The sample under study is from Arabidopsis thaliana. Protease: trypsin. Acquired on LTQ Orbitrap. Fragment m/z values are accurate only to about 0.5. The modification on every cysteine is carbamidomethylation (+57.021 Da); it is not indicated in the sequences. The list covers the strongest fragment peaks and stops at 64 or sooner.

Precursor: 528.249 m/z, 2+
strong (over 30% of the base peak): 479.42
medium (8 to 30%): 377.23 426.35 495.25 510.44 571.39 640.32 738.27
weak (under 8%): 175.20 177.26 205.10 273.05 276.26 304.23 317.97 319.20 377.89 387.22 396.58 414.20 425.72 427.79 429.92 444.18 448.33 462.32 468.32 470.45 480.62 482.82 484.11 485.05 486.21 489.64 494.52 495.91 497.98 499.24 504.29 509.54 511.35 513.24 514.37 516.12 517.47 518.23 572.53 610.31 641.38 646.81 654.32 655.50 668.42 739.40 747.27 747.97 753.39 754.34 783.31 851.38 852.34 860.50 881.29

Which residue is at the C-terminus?
Arginine [R].

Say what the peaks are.
y2 +ER at 304.23, y4 +PI at 514.37, y5 +G at 571.39, y6 +S[Phospho] at 738.27, y7 +L at 851.38, y7 2+ at 426.35, b2 +GF at 205.10, b4 +LS[Phospho] at 485.05, y6-H3PO4 at 640.32, y7-H3PO4 at 753.39, y7-H3PO4 2+ at 377.23, b4-H3PO4 at 387.22, b5-H3PO4 at 444.18, b7-H3PO4 at 654.32, b8-H3PO4 at 783.31, a2 at 177.26, precursor-H3PO4 2+ at 479.42, b4 13C at 486.21, y5 13C at 572.53, y6-H3PO4 13C at 641.38, b7-H3PO4 13C at 655.50, y6 13C at 739.40, y7-H3PO4 13C at 754.34, y7 13C at 852.34

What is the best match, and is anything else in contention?
GFLS[Phospho]GPIER, almost certain

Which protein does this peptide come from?
Probable protein phosphatase 2C 23 (PLL4, Q9ZV25), residues 128 to 136; the same sequence is also encoded elsewhere (other genes: 3).

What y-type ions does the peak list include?
y2, y4, y5, y6 and y7.

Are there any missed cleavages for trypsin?
It has none.